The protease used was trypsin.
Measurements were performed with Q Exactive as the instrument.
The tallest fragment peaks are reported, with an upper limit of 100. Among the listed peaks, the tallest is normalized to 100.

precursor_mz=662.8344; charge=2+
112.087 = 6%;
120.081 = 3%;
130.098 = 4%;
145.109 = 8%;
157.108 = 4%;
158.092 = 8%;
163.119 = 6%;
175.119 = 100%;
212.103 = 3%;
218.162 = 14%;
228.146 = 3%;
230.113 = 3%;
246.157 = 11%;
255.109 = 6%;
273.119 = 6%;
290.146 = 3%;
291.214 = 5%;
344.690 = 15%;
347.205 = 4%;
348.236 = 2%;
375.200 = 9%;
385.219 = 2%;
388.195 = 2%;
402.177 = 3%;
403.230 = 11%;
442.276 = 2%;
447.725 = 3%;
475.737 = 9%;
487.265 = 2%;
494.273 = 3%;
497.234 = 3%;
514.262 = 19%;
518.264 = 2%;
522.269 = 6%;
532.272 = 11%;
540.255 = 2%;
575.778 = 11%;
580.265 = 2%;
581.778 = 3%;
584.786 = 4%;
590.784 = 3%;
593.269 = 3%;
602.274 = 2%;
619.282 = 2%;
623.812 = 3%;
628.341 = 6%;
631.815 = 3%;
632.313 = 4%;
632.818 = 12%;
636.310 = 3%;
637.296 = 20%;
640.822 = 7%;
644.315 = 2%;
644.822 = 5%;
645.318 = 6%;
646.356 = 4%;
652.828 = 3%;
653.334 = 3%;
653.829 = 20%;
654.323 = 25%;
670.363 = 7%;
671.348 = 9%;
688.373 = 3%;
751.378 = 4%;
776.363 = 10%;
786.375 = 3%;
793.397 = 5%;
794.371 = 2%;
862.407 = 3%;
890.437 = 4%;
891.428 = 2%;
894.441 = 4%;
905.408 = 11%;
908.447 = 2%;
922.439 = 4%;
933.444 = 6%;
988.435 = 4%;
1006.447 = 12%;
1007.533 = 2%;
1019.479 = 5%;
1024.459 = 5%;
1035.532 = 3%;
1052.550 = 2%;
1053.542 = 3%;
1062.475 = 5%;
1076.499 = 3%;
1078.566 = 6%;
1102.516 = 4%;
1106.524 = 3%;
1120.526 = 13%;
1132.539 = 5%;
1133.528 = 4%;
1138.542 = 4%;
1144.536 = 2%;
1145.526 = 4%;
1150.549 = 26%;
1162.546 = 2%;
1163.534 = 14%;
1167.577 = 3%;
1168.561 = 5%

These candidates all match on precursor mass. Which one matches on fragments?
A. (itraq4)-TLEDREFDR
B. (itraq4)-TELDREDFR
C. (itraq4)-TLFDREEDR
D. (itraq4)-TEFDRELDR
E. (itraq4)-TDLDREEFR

Option D, (itraq4)-TEFDRELDR.

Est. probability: 0.99
What each peak is: y1 = 175.12, y2 = 290.15, y3 = 403.23, y4 = 532.27, y5 = 688.37, y5++ = 344.69, y7++ = 475.74, y8++ = 540.26, b1 = 246.16, b2 = 375.20, b3 = 522.27, b4 = 637.30, b5 = 793.40, b6 = 922.44, b7 = 1035.53, b7++ = 518.26, b8 = 1150.55, b8++ = 575.78, y1-H2O = 157.11, y1-NH3 = 158.09, y2-NH3 = 273.12, y3-H2O = 385.22, y4-H2O = 514.26, y5-H2O = 670.36, y5-NH3 = 671.35, y6-NH3 = 786.38, y7-NH3 = 933.44, b4-H2O = 619.28, b5-NH3 = 776.36, b5-H2O++ = 388.20, b6-NH3 = 905.41, b8-H2O = 1132.54, b8-NH3 = 1133.53, a1 = 218.16, a2 = 347.21, a3 = 494.27, a6 = 894.44, a7 = 1007.53, parent-H2O++ = 653.83, parent-NH3++ = 654.32, imm. R-NH3 = 112.09, imm. F = 120.08, tag ion = 145.11